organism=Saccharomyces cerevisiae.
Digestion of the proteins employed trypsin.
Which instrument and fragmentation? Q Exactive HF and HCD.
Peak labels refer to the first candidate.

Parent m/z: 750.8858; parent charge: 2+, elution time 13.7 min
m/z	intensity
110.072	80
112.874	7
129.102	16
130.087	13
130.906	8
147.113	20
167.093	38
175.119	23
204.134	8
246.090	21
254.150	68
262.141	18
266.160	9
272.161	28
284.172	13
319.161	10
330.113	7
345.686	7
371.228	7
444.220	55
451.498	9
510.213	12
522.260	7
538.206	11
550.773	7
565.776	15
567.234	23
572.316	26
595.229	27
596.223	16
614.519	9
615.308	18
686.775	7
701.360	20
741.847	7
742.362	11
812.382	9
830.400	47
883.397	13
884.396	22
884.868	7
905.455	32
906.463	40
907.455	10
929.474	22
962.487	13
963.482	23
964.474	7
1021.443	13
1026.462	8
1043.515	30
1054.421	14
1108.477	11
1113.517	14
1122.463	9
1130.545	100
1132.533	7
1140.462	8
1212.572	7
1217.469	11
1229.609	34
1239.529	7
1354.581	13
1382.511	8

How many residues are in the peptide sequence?
The peptide is 14 residues long.

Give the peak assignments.
175.119 y1
444.220 y4
572.316 y5
701.360 y6
830.400 y7
1043.515 y9
522.260 y9 2+
1130.545 y10
565.776 y10 2+
1229.609 y11
615.308 y11 2+
272.161 b3
371.228 b4
812.382 y7-H2O
1113.517 y10-NH3
254.150 b3-H2O

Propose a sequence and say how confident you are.
GTIVSNVEEKPGDR (99%)